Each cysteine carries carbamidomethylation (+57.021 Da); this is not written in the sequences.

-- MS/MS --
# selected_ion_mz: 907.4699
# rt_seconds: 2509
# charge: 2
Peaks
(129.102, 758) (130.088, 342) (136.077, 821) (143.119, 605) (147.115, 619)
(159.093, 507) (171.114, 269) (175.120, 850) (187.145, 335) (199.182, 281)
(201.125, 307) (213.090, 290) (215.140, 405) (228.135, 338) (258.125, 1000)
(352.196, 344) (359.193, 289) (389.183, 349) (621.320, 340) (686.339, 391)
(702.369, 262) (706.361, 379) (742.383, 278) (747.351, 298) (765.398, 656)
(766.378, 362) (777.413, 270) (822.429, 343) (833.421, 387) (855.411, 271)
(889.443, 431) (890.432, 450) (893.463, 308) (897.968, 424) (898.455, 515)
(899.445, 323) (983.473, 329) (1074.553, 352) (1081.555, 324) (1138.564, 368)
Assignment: AWITGFTGSAGTAVVTM(ox)K
Est. probability: 0.90
Competing matches: -
Precursor mass error: +9.5 ppm
Matched intensity: 32%
Protein match: Xaa-Pro aminopeptidase 2 (XPNPEP2, O43895)
Organism: Homo sapiens
Precursor neutral mass: 1812.925 Da
Marked peaks: 258.125 b2, 129.102 y1-H2O, 765.398 y7, 147.115 y1, 898.455 precursor-H2O^2+, 159.093 imm W, 1138.564 y12, 822.429 y8, 130.088 y1-NH3, 893.463 y9

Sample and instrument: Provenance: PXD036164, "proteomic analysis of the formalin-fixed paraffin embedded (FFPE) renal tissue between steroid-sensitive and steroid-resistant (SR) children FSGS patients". The sample is from Homo sapiens. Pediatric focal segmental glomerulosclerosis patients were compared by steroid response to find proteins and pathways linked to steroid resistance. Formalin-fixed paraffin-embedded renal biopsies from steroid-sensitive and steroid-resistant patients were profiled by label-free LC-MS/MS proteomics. Proteins were proteolysed with trypsin. The spectra come from Q Exactive HF, and fragmentation was by HCD.